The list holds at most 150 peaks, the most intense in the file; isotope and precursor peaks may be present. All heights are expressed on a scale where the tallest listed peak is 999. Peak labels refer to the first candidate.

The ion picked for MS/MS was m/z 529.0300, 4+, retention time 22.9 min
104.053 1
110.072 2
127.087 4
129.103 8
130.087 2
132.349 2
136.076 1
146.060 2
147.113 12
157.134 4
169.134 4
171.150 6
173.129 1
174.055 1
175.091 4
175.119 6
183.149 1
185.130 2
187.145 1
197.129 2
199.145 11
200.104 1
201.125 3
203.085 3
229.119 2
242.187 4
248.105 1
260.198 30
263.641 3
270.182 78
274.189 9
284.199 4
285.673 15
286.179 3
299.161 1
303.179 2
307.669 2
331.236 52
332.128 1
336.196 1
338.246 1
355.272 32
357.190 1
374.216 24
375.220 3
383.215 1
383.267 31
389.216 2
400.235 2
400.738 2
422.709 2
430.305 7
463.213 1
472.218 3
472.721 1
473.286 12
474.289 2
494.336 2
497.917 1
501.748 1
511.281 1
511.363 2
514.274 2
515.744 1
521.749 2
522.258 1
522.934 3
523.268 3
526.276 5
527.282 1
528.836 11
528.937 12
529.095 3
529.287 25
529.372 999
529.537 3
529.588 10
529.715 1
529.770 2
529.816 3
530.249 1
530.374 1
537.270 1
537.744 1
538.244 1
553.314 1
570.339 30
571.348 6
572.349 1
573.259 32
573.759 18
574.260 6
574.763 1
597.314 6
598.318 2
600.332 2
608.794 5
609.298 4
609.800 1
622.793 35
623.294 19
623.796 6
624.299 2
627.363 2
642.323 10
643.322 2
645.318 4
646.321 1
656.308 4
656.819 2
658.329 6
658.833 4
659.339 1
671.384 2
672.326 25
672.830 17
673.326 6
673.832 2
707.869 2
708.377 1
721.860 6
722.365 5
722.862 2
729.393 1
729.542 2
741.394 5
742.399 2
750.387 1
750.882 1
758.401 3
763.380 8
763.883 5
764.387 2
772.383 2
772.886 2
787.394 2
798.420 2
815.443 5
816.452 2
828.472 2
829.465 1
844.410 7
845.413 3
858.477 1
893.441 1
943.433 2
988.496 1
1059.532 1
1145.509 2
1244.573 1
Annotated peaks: 622.793 b10²⁺, 573.259 b9²⁺, 570.339 y5, 672.326 b11²⁺, 374.216 y3, 623.294 b10²⁺+i, 573.759 b9²⁺+i, 672.830 b11²⁺+i, 285.673 y5²⁺, 473.286 y4, 763.380 b13-H2O²⁺, 721.860 b12²⁺, 623.796 b10²⁺+2i, 673.326 b11²⁺+2i, 574.260 b9²⁺+2i, 175.119 y1, 763.883 b13-H2O²⁺+i, 722.365 b12²⁺+i, 175.091 a2, 375.220 y3+i, 203.085 b2, 110.072 immonium H, 772.383 b13²⁺, 671.384 y6, 474.289 y4+i, 303.179 y2, 673.832 b11²⁺+3i, 1145.509 b9, 624.299 b10²⁺+3i, 722.862 b12²⁺+2i, 764.387 b13-H2O²⁺+2i, 772.886 b13²⁺+i, 136.076 immonium Y, 336.196 y6²⁺, 553.314 y5-NH3, 104.053 immonium M, 574.763 b9²⁺+3i, 357.190 y3-NH3, 1244.573 b10, 515.744 b8²⁺, 332.128 b3
ID: AMEYLREHDVVVTPVAQR
Probability correct: 0.99
Elemental formula: C92H149N27O28S
Precursor mass error: +5.8 ppm
Intensity explained: 17%
Bonds covered: 12 of 17
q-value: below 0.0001
Protein: Iron-sulfur cluster-binding protein (DVU_1931, Q72AR1)
Residues the ladder does not order: A1-M2, Y4-H8
Likely interfering peptide: AARDDIVGWAHDVR, charge 3, m/z 527.61; its peaks: 274.189 y2, 389.216 y3, 526.276 y4, 597.314 y5, 642.323 b6, 741.394 b7

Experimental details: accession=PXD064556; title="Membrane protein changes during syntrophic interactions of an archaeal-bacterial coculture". The study's record names Nitratidesulfovibrio vulgaris str. Hildenborough and Methanococcus maripaludis S2. Conditions of this sample: material: whole cells; medium: CCMA medium, anaerobic, 37 °C; time: stationary phase. Protease: trypsin. How were the spectra acquired? On Orbitrap Exploris 480, using HCD.